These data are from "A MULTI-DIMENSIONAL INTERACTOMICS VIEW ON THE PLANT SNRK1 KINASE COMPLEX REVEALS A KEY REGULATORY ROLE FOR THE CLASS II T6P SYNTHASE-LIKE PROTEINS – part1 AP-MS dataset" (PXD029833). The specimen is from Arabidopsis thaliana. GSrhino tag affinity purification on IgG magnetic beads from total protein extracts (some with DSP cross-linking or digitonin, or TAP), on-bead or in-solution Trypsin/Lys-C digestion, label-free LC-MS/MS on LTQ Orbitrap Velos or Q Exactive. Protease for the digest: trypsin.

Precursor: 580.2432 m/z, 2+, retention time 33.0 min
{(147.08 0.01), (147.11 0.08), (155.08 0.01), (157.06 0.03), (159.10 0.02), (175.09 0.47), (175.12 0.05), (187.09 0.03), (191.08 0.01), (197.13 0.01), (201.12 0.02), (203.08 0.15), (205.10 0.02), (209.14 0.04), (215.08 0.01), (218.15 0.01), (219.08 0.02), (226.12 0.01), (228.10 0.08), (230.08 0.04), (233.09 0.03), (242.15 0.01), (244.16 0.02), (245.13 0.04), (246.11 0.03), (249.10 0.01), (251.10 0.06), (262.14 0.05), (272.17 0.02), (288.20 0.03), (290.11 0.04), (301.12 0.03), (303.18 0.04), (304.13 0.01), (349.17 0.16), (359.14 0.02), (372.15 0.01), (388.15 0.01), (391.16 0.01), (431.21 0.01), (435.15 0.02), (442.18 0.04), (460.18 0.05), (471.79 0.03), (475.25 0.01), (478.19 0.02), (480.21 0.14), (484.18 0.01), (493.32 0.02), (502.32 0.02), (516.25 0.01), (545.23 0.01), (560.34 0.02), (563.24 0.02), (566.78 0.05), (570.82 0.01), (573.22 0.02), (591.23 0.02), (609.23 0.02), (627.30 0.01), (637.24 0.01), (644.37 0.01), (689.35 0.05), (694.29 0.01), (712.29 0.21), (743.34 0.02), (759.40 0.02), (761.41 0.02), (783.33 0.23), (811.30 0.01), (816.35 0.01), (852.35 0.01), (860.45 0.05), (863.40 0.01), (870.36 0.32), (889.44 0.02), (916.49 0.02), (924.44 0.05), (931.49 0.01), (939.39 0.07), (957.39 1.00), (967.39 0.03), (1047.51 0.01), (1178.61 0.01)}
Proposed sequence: AMSSAMTMSDK 0.99
Mods: none
Molecular formula: C44H78N12O18S3
Monoisotopic mass: 1158.4719 Da
Mass error: -0.1 ppm
Explained intensity: 71%
Bonds covered: 8 of 10
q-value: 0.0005
Termini: one end was not made by the enzyme
Order taken from the database: A1-M2, M6-T7
Matched peaks:
- y1, 147.11
- a2, 175.09
- int(MS-CO), 191.08
- b2, 203.08
- int(MT-CO), 205.10
- int(MT-H2O), 215.08
- int(MS), 219.08
- int(SSA-H2O), 228.10
- int(MT), 233.09
- int(SSA), 246.11
- y2, 262.14
- b3, 290.11
- int(AMT), 304.13
- y3, 349.17
- b4-H2O, 359.14
- int(SAMT), 391.16
- int(TMSD), 435.15
- y4, 480.21
- y5-H2O, 563.24
- y6-H2O, 694.29
- y6, 712.29
- y7, 783.33
- y8-H2O, 852.35
- y8, 870.36
- y9-H2O, 939.39
- y9, 957.39